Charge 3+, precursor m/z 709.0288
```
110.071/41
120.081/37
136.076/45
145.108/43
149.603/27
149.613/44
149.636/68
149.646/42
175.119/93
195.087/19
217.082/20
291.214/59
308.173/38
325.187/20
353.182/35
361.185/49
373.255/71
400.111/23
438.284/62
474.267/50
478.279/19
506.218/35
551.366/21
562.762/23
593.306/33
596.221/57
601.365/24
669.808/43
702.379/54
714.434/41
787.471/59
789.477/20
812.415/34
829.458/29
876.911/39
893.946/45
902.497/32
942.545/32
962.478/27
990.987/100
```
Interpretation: [iTRAQ4plex]-GHYTEGAELVDSVLDVVR with a sodium ion in place of a proton (+21.982 Da); the site is not settled (confidence 90%)
Ion assignments: Imm-H at 110.071, Imm-Y at 136.076, intact tag at 145.108, y1 at 175.119, y3 at 373.255, b8++ at 506.218, b9++ at 562.762, y5 at 601.365, b11++ at 669.808, y7 at 787.471, y15++ at 812.415, b15++ at 876.911, y16++ at 893.946, y8 at 902.497, y17++ at 962.478

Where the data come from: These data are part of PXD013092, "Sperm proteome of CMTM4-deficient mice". organism=Mus musculus. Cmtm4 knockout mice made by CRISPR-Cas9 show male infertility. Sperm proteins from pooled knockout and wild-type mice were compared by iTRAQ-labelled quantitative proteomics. Conditions of this sample: material: sperm; itraq mix: Cmtm4 knockout and wild type. Proteins were digested with trypsin. The spectra were recorded on Q Exactive.